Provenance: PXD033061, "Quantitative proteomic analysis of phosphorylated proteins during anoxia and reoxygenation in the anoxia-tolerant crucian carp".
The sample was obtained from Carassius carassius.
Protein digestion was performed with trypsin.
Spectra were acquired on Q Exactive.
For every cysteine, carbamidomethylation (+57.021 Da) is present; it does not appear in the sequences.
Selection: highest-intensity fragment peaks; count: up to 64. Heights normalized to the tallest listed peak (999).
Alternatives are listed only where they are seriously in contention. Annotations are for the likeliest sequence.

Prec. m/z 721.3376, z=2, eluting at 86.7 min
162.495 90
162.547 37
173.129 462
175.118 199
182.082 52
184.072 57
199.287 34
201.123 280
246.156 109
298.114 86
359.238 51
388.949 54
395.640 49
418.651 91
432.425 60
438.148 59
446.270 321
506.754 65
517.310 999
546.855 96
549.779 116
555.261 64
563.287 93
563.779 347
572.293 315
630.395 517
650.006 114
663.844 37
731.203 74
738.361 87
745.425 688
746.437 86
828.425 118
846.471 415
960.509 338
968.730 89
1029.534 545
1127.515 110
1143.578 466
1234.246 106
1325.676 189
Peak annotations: 175.118 = y1 +R, 246.156 = y2 +A, 359.238 = y3 +L, 446.270 = y4 +S, 517.310 = y5 +A, 630.395 = y6 +I, 745.425 = y7 +D, 846.471 = y8 +T, 960.509 = y9 +N, 1127.515 = y10 +S(+79.97), 201.123 = b2 +SL, 1029.534 = y10-H3PO4, 555.261 = y10-H2O^2, 1143.578 = y11-H3PO4, 572.293 = y11-H3PO4^2, 173.129 = a2
Candidates, best first: {"SLNS(+79.97)NTDIASLAR": "99%"}
Calculated monoisotopic mass: 1440.6610 Da
Intensity explained: 72%
Bond coverage: 11 of 12